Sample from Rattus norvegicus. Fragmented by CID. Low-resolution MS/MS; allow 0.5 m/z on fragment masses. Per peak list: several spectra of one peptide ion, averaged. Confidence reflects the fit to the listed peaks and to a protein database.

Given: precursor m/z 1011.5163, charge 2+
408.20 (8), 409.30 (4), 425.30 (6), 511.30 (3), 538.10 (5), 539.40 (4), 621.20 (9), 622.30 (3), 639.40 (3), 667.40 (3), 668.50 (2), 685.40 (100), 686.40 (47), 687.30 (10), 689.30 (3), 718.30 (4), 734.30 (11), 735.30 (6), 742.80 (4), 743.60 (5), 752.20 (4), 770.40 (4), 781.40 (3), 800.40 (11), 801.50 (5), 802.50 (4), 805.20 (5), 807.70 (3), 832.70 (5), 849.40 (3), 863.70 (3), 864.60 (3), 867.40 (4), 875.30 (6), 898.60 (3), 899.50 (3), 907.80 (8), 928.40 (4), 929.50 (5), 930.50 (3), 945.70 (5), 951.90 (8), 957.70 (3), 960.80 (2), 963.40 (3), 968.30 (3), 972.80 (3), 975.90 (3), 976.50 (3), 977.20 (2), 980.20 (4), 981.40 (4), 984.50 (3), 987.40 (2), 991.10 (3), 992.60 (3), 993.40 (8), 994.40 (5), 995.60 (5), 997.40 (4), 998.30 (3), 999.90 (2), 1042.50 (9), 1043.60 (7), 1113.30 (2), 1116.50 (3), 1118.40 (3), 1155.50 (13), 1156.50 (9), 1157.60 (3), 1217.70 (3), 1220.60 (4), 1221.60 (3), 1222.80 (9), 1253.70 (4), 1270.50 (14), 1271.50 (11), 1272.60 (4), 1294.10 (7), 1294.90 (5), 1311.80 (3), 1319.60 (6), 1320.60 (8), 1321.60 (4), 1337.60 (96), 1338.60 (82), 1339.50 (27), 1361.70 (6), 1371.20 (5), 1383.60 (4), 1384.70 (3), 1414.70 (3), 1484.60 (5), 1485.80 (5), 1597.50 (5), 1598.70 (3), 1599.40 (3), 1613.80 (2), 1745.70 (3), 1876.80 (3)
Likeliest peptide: Q[-17.0265]LALETIDINKDPYFMK (99%)
Formula: C93H144N20O28S; Theoretical neutral mass: 2021.0180 Da; Matched intensity: 62%; Cleavages seen: 10 of 16; Source protein: Splicing factor 3A subunit 2 (Sf3a2, Q6AXT8); Position in protein: 32-48; Protein's organism: Rattus norvegicus; Stretches of unproven order: Q1-L4, P13-Y14, F15-K17
Ion assignments: y3 (425.30), y5 (685.40), y6 (800.40), y7 (928.40), y8 (1042.50), y9 (1155.50), y10 (1270.50), y11 (1383.60), y12 (1484.60), y13 (1613.80), b6 (639.40), b8 (867.40), b11 (1222.80), b12 (1337.60), y3-NH3 (408.20), y5-H2O (667.40), b6-H2O (621.20), b7-H2O (734.30), b8-H2O (849.40), b12-H2O (1319.60), b12-NH3 (1320.60), y5 13C (686.40), y6 13C (801.50), y8 13C (1043.60), y9 13C (1156.50), y10 13C (1271.50), b12-NH3 13C (1321.60), b12 13C (1338.60), y11 13C (1384.70)